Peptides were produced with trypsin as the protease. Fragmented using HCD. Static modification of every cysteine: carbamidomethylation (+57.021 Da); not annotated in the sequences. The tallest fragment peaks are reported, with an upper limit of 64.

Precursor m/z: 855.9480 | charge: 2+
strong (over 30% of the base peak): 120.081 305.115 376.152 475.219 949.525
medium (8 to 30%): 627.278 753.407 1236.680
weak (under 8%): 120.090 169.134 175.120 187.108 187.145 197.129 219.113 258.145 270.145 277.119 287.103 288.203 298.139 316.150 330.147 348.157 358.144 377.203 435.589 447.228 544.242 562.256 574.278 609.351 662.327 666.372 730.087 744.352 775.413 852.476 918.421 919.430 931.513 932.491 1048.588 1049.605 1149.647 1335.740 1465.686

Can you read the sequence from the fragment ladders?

Precursor record: m/z 855.9480 | charge 2+ | neutral mass 1709.881 Da.

y series, C-terminal residue first, counted from water plus a proton (19.018):
y1 175.120: +156.102 = R
y2 288.203: +113.083 = L/I
y? 609.351: +321.148 = a stretch that the mass alone does not identify
y? 666.372: +57.021 = G
y? 753.407: +87.035 = S
y? 852.476: +99.069 = V
y? 949.525: +97.049 = P
y? 1048.588: +99.063 = V
y? 1149.647: +101.059 = T
y? 1236.680: +87.033 = S
y? 1335.740: +99.060 = V
Final y -> MH+: 375.15 = a stretch that the mass alone does not identify

Series: b; read from: N-terminus; start: a proton (1.007):
b? 305.115: +304.108 = a stretch that the mass alone does not identify
b? 376.152: +71.037 = A
b? 475.219: +99.067 = V
b? 562.256: +87.037 = S

These singly charged ions give only part of the sequence: <304.108>AVSTVPVSG<321.148>LR. L stands for leucine or isoleucine, which have the same mass.

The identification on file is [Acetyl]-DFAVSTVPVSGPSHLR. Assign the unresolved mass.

[Acetyl]-DF accounts for the 304.108 gap (calc. 304.106).
PSH accounts for the 321.148 gap (calc. 321.144).
Its calculated mass is 1709.874 Da, and the precursor gives 1709.881.

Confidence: confident
Marked peaks:
immonium F: 120.08
internal VP-CO: 169.13
y1: 175.12
internal VS: 187.11
internal VP: 197.13
internal FA: 219.11
internal AVS: 258.15
a2: 277.12
b2-H2O: 287.10
y2: 288.20
b2: 305.12
a3: 348.16
b3-H2O: 358.14
b3: 376.15
a4: 447.23
b4: 475.22
b5-H2O: 544.24
b5: 562.26
y5: 609.35
y6: 666.37
b7-H2O: 744.35
y7: 753.41
y8: 852.48
y9-H2O: 931.51
y9-NH3: 932.49
y9: 949.53
y10: 1048.59
y11: 1149.65
y12: 1236.68
y13: 1335.74